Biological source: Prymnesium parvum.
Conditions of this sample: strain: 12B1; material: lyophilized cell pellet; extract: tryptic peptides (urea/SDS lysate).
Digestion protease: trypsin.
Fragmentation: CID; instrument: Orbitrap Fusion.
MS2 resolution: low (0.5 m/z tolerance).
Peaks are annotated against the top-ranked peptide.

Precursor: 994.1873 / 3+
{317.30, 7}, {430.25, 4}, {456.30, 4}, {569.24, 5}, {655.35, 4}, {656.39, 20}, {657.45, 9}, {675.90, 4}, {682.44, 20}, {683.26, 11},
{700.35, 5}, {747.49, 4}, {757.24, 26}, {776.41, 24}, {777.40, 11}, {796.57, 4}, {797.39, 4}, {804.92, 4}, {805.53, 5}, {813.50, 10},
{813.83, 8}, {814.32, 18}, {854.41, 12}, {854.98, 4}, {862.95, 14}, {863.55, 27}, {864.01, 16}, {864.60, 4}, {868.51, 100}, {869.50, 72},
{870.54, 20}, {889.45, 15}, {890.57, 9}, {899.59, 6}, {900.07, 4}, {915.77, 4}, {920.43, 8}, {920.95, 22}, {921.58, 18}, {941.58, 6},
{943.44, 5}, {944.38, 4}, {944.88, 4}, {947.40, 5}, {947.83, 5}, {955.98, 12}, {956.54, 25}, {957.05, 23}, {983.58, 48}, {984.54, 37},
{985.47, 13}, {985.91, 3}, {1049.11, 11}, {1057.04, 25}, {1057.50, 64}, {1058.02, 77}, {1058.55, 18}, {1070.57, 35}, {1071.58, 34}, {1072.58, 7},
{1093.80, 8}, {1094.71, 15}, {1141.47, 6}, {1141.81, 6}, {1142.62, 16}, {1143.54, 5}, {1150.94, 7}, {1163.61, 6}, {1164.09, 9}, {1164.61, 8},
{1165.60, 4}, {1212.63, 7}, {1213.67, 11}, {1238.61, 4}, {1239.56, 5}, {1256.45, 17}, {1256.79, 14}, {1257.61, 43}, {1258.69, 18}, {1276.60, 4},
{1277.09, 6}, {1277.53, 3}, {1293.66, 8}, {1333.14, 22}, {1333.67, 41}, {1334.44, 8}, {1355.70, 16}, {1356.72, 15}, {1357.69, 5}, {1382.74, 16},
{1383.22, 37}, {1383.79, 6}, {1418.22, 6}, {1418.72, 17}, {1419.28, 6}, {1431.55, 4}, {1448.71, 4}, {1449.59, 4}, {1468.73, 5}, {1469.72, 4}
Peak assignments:
y3 317.30
y4 430.25
y6 656.39
y8 868.51
y9 983.58
y10 1070.57
y13 1355.70
y14 1468.73
b4 456.30
b6 682.44
b8 796.57
b12 1164.61
b15++ 757.24
b16++ 813.50
b17++ 862.95
b18++ 920.95
b19++ 955.98
b21++ 1057.50
b26++ 1333.14
y12-H2O 1238.61
y12-NH3 1239.56
y6 isotope 657.45
b6 isotope 683.26
y9 isotope 984.54
b12 isotope 1165.60
y13 isotope 1356.72
y14 isotope 1469.72
Rank 1: RGEILIGGPTVAQGYLVDASDPDPEIVAK
Confidence: very high
Modified residues: none; Formula: C132H214N34O44; Calculated monoisotopic mass: 2979.5553 Da; Explained intensity: 36%; Protein's organism: Prymnesium parvum